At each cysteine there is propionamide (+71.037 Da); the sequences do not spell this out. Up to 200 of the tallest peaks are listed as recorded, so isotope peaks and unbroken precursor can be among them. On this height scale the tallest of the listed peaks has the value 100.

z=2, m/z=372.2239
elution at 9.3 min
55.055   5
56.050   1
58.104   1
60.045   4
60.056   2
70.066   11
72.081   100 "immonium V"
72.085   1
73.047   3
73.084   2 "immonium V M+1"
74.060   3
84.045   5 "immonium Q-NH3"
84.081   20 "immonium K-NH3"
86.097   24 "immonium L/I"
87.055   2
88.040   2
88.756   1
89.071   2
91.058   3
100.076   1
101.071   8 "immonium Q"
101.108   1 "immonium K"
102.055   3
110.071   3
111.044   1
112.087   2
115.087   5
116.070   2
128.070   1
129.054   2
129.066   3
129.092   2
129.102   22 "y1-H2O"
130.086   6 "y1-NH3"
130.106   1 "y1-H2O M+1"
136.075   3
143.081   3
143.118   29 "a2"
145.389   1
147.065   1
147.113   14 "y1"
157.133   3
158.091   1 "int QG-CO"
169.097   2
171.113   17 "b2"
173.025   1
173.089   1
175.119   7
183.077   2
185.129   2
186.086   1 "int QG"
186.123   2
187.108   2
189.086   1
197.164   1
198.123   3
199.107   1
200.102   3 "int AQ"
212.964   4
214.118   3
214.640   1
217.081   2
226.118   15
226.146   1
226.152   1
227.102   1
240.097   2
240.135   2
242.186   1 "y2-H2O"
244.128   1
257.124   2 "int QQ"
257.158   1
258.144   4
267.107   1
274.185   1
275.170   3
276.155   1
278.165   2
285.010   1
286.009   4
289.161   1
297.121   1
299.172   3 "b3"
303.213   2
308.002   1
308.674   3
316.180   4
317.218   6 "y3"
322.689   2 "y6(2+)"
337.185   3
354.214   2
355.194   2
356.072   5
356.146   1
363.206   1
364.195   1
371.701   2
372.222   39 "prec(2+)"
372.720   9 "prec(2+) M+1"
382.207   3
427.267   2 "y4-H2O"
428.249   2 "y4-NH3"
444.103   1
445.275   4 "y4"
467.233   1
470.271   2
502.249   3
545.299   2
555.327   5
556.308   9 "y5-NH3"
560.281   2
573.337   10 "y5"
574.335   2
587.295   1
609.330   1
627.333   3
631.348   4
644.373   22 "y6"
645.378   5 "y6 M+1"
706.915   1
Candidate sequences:
- VAQQGIK - secure, 98%
Explained intensity: 64%; Bonds covered: 5 of 6; Organism: Bos taurus; Residues the ladder does not order: G5-I6

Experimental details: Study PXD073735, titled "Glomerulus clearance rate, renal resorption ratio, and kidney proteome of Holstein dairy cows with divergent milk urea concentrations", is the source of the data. Sample source (organism): Bos taurus. Proteins were cut into peptides with trypsin. The peptides were measured on Q Exactive HF.